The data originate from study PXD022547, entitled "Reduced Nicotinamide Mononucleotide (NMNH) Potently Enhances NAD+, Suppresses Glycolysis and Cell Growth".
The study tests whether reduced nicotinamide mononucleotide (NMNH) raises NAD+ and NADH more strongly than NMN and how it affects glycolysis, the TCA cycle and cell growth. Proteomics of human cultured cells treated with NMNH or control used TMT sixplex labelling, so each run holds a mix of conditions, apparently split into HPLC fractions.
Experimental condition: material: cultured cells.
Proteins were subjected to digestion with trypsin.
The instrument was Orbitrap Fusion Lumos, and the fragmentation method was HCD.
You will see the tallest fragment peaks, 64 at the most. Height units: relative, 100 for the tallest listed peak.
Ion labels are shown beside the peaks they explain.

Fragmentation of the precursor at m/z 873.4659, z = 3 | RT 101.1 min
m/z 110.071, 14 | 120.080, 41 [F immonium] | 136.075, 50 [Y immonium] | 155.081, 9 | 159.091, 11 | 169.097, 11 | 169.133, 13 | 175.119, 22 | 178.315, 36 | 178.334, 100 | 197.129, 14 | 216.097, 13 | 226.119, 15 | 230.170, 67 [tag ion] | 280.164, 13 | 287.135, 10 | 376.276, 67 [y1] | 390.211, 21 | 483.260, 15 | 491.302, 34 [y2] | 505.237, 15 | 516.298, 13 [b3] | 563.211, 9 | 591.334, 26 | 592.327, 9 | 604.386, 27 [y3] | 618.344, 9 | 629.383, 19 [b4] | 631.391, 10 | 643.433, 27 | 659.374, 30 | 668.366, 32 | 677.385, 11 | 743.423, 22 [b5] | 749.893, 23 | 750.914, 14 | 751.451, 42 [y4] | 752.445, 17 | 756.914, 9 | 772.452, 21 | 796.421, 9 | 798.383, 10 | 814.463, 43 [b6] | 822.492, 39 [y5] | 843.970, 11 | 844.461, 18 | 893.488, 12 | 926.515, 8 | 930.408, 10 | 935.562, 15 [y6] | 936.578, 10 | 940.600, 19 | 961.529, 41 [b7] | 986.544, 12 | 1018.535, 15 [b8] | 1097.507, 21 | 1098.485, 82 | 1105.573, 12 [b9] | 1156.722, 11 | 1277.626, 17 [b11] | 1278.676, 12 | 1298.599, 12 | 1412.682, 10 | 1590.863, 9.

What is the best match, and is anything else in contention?
[TMT6plex]-SQALNAFGSGDYTAAIAFLDK[TMT6plex] (prob. 0.99)

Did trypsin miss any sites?
There are none.

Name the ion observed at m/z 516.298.
m/z 516.298 represents b3, namely the first 3 residues (SQA), charge 1+.